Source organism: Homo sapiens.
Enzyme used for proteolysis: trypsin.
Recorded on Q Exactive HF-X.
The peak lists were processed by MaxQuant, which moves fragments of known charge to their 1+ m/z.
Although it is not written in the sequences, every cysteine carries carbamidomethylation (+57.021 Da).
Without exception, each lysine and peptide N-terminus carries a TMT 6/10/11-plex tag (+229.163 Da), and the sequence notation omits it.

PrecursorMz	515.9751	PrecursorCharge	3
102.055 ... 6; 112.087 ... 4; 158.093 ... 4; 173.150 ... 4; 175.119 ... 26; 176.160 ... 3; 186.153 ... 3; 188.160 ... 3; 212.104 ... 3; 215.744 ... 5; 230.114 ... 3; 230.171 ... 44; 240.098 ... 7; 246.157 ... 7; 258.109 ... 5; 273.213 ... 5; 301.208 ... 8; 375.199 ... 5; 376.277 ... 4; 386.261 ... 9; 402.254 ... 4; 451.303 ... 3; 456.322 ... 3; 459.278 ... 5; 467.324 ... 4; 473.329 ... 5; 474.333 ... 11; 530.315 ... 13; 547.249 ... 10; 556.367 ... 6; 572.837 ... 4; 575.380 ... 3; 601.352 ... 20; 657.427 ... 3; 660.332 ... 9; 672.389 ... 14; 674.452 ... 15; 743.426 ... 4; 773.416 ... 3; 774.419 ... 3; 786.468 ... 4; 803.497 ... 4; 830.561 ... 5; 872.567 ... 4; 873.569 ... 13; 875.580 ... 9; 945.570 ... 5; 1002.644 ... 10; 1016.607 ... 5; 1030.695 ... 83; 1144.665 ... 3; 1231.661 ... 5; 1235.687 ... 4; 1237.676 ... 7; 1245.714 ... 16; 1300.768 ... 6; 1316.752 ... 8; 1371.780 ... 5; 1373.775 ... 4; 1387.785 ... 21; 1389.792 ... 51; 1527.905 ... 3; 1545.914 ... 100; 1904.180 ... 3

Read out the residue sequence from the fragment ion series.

Precursor: m/z 515.9751; charge: 3+; neutral mass: 1544.903 Da.

For the y series, read from the C-terminus and start from water plus a proton (19.018):
y1 175.119: +156.101 = R
y2 246.157: +71.038 = A
y4 674.452: +428.295 = a gap, perhaps A + K(+229.16)
y5 803.497: +129.045 = E
y7 945.570: +142.073 = a mass that would fit A + A
y8 1016.607: +71.037 = A
y? 1144.665: +128.058 = a gap, perhaps Q, or A + G
y? 1245.714: +101.049 = T
How far from the last y ion to MH+? 300.20 = A with the terminal +229.16

b ladder (N-terminus first), start = proton (1.007):
b1 301.208: +300.201 = A with the terminal +229.16
b2 402.254: +101.046 = T
b3 459.278: +57.024 = G
b4 530.315: +71.037 = A
b5 601.352: +71.037 = A
b6 672.389: +71.037 = A
b7 743.426: +71.037 = A
b? 1300.768: +557.342 = an open gap
Remaining mass between the last b ion and MH+ - H2O: 227.13 = a gap, perhaps A + R, or L/I + N, or Q + V

Result: ATGAAAAE{428.295}AR, incomplete where a mass is shown.

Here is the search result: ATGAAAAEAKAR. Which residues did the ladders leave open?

428.295: AK[TMT6plex], 428.295 by calculation
Whole peptide: calculated 1544.904 Da, measured 1544.903.

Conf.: secure
Fragment annotation:
1545.914 prec
230.171 tag ion
175.119 y(1)
601.352 b(5)
1245.714 y(11)
674.452 y(4)
672.389 b(6)
530.315 b(4)
301.208 b(1)
246.157 y(2)
1300.768 b(10)
102.055 imm. E
273.213 a(1)
459.278 b(3)
945.570 y(7)
1016.607 y(8)
158.093 y(1)-NH3
112.087 imm. R-NH3
402.254 b(2)
743.426 b(7)
786.468 y(5)-NH3
572.837 y(10)^2
803.497 y(5)
657.427 y(4)-NH3
1144.665 y(10)
212.104 int. TGA-H2O
230.114 int. TGA